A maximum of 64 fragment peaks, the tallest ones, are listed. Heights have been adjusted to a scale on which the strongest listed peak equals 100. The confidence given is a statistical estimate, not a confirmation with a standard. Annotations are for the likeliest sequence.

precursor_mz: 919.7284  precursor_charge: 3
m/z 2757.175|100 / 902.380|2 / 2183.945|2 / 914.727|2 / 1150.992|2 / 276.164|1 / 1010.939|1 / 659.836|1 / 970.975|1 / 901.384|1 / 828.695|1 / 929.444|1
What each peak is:
276.164 → y2+
901.384 → y15++
2757.175 → parent+
Candidates, best first:
1. TTAWDSFFPYGRPQDC[Carbamidomethyl]GNHEDTR, 60%
Precursor neutral mass: 2756.163 Da

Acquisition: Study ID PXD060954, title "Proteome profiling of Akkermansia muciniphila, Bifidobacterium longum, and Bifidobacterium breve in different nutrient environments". The sample was obtained from Akkermansia muciniphila ATCC BAA-835. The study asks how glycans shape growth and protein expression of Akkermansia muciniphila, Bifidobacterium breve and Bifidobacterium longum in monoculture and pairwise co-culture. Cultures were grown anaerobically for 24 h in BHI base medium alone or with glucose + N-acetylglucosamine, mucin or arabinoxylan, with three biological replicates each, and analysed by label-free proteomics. Sample details: strain: ATCC BAA-835; treatment: monoculture; medium: BHI base medium; material: cell pellet; time: 24 h. Protease used: trypsin. Measurements were performed with timsTOF Pro as the instrument.